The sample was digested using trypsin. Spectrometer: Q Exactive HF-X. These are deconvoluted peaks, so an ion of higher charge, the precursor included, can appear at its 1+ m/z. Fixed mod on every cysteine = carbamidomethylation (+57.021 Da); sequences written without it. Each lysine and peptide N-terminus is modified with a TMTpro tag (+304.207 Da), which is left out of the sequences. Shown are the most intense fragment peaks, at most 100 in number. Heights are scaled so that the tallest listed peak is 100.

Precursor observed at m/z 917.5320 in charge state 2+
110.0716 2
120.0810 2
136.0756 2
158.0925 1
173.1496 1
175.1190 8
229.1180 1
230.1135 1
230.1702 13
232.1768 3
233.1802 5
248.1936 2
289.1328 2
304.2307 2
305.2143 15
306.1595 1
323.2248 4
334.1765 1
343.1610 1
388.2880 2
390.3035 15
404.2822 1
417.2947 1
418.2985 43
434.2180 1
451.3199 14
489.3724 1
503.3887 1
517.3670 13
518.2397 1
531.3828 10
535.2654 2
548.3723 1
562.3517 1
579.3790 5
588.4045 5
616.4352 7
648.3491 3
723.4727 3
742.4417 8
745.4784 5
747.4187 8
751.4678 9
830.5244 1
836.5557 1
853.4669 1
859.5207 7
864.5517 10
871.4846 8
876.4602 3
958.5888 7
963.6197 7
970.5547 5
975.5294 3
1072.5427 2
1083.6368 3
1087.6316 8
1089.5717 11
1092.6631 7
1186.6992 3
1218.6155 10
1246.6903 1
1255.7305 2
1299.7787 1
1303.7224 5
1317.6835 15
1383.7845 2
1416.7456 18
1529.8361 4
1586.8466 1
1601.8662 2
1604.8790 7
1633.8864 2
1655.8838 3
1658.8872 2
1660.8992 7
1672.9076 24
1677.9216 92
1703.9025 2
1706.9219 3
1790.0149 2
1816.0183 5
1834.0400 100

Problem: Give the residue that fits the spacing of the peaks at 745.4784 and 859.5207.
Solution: It works out to 114.0423, which fits asparagine (N) (residue mass 114.0429).

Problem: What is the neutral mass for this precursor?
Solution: The value is 1833.049 Da, the product of (m/z − 1.00728) and 2.

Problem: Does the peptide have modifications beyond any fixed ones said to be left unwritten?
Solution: No, none to report.

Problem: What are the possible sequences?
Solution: LVVENVEVLTQMR
Reliability: highly likely, 90%

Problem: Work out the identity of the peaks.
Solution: 158.0925 y1-NH3; 175.1190 y1; 289.1328 y2-NH3; 305.2143 whole tag; 306.1595 y2; 343.1610 internal VEN; 390.3035 a1; 418.2985 b1; 434.2180 y3; 489.3724 a2; 517.3670 b2; 518.2397 y4-NH3; 535.2654 y4; 616.4352 b3; 648.3491 y5; 745.4784 b4; 747.4187 y6; 859.5207 b5; 876.4602 y7; 958.5888 b6; 975.5294 y8; 1072.5427 y9-NH3; 1087.6316 b7; 1089.5717 y9; 1186.6992 b8; 1218.6155 y10; 1299.7787 b9; 1317.6835 y11; 1416.7456 y12; 1834.0400 p

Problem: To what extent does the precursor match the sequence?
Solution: The m/z should be 917.5250 in theory, so the error is +7.6 ppm.

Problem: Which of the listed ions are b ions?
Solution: b1, b2, b3, b4, b5, b6, b7, b8 and b9.

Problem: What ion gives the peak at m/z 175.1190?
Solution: m/z 175.1190 represents y1, namely the last residue (R), charge 1+.

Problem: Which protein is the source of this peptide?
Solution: Nck-associated protein 1 (NCKAP1, A0A9F5IF59), residues 834 to 846.